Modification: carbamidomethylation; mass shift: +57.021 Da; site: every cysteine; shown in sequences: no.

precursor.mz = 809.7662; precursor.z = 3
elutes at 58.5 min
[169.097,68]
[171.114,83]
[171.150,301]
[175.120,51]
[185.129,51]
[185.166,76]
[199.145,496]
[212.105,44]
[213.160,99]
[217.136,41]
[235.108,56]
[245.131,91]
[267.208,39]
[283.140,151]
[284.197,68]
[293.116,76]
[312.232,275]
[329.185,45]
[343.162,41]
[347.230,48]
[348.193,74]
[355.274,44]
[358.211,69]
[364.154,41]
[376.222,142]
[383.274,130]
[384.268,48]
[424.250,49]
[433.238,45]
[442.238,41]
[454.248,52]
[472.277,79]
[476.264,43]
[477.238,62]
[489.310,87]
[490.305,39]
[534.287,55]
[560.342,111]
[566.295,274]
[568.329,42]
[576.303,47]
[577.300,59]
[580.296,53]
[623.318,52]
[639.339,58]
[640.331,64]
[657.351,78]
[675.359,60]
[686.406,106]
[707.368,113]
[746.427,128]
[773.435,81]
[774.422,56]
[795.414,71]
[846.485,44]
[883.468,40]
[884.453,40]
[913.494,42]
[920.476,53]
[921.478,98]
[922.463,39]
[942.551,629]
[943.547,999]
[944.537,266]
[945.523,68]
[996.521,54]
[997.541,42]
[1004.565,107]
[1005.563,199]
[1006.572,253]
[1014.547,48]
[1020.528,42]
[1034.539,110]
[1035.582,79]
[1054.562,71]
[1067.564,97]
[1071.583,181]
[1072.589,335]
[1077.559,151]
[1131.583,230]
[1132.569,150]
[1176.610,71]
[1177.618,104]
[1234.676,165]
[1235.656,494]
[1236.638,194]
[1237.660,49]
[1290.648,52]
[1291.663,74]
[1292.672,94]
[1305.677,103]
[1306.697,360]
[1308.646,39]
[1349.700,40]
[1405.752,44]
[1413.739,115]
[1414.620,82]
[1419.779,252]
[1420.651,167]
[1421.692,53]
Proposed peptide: AVASLNTPFIPANPNM[Oxidation]SPLESIK
How sure: good
Runners-up: none close
Elemental formula: C108H175N27O34S
Calculated monoisotopic mass: 2426.2515 Da
Precursor error: +10.4 ppm
Bond coverage: 12 of 22
Protein: Bifunctional epoxide hydrolase 2 (EPHX2, P34913)
Location: 354-376
Protein's organism: Homo sapiens
Observed mass: 2426.277 Da
Residues the ladder does not order: A1-V2, A3-S4, L5-T7, P8-I10, P11-A12, P18-L19, S21-K23
Marked peaks: y10^2 (566.30), y10 (1131.58), y13^2 (707.37), y9 (1034.54), y6 (686.41), b2 (171.11), y7 (773.44), b7 (657.35), b7-17 (640.33), y13-64^2 (675.36), b7-18 (639.34), y8 (920.48), y11^2 (623.32), b5-18 (424.25), y3 (347.23), b10 (1014.55), b4 (329.19), y4 (476.26), b10-17 (997.54), b9-17 (884.45), b9-18 (883.47)

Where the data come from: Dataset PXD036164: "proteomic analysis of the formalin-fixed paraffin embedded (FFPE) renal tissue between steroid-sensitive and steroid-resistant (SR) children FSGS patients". Derived from Homo sapiens. FFPE sections deparaffinized (xylene, ethanol series), lysed/reduced/alkylated at 99°C, trypsin digested, C18 desalted; EASY-nLC 1200 C18 75 min gradient on Q Exactive HF-X, DDA, HCD. The sample: material: kidney biopsy, formalin-fixed paraffin-embedded; clinical group: focal segmental glomerulosclerosis (children). Protease: trypsin. For these spectra the fragmentation method was HCD.